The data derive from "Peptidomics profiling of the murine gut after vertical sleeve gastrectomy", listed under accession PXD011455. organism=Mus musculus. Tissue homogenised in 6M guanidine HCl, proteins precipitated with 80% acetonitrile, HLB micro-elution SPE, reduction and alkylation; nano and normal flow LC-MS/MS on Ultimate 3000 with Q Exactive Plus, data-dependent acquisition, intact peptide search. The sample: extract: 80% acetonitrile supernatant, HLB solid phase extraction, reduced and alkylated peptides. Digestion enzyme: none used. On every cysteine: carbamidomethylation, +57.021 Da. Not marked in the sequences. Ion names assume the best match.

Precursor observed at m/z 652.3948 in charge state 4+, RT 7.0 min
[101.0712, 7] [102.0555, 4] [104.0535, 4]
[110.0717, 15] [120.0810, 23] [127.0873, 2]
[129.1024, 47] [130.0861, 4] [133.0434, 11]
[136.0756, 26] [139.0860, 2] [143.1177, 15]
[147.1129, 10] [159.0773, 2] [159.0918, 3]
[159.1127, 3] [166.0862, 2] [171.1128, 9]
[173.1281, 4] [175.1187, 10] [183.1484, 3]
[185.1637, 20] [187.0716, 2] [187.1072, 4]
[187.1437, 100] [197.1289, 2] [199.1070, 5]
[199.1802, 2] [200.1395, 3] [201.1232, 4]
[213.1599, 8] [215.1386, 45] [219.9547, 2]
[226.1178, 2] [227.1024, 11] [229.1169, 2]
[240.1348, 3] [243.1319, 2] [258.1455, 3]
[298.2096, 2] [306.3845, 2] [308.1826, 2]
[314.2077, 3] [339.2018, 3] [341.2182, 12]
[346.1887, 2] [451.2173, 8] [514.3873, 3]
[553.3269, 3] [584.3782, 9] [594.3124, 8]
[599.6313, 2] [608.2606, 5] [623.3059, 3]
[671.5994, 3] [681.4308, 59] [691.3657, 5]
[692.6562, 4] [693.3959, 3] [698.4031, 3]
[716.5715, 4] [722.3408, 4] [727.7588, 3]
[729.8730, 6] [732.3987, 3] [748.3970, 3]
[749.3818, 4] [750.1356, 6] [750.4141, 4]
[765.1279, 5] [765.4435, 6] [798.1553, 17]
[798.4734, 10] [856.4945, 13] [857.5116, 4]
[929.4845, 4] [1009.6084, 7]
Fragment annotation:
147.11  y(1) +K
159.11  y(3)^2 +AV
584.38  y(6) +PGL
681.43  y(7) +P
341.22  y(7)^2
1009.61  y(10) +QSL
765.13  y(21)^3
798.16  y(22)^3 +V
215.14  b(2) +TL
314.21  b(3) +V
129.10  y(1)-H2O
130.09  y(1)-NH3
197.13  b(2)-H2O
187.14  a(2)
143.12  int GL-CO
171.11  int GL
173.13  int SL-CO
185.16  int LV-CO
200.14  int KA
201.12  int SL
213.16  int LV
240.13  int KE-H2O
258.15  int KE
339.20  int PGLA
101.07  imm. Q
102.06  imm. E
Match: TLVITDKEKAEKLKQSLPPGLAVK, 90%
Mods: none; Formula: C118H208N30O35; Monoisotopic mass: 2605.5418 Da; Precursor mass error: +3.2 ppm; Explained intensity: 60%; Cleavages seen: 7 of 23; Protein: Large ribosomal subunit protein eL38 (Rpl38, Q9JJI8); Position in protein: 44-67; Organism: Mus musculus; Neutral mass: 2605.550 Da; Residues the ladder does not order: T1-L2, I4-K14, Q15-L17, P19-L21, A22-V23